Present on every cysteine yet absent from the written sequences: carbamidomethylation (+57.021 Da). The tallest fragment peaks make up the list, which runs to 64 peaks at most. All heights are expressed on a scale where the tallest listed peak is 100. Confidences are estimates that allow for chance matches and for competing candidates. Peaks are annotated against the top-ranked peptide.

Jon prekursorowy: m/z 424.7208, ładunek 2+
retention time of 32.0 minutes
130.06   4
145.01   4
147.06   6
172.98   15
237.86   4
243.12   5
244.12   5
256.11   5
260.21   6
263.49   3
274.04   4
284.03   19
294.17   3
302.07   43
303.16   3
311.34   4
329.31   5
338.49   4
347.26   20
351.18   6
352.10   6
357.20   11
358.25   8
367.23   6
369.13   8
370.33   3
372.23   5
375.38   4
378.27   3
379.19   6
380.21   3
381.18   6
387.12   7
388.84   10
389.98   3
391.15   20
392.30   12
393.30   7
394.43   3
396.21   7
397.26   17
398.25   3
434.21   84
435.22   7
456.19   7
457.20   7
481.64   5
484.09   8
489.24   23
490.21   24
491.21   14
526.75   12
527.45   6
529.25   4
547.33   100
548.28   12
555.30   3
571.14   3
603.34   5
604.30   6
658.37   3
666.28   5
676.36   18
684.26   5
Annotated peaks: 147.06 = y1 | 260.21 = y2 | 347.26 = y3 | 434.21 = y4 | 547.33 = y5 | 676.36 = y6 | 172.98 = b2 | 302.07 = b3 | 130.06 = y1-NH3 | 243.12 = y2-NH3 | 658.37 = y6-H2O | 284.03 = b3-H2O | 484.09 = b5-H2O | 571.14 = b6-H2O | 684.26 = b7-H2O | 145.01 = a2 | 274.04 = a3 | 435.22 = y4 iso1 | 548.28 = y5 iso1
Call: N[+0.9840]GEISSIK - 0.99
Modified residues: deamidation on N1
Theoretical neutral mass: 847.4287 Da
Error: -2.0 ppm
Bonds covered: 6 of 7
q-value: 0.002
Protein match: Phosphoglycerate kinase (pgk, Q7WZ28)
Position in protein: 33-40
Organism: Mesomycoplasma hyopneumoniae
Measured neutral mass: 847.427 Da
Order taken from the database: N1-G2

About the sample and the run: Species in the dataset: Mesomycoplasma hyopneumoniae 232 and Mycoplasma feriruminatoris. Recorded for this sample: strain: 232; material: cells; medium: Hayflick medium without glucose with 0.5% sodium pyruvate; time: 48 h growth. Digestion enzyme: trypsin. Spectra were acquired by CID fragmentation; the instrument was LTQ Orbitrap Velos. MS2 resolution: low (0.5 m/z tolerance).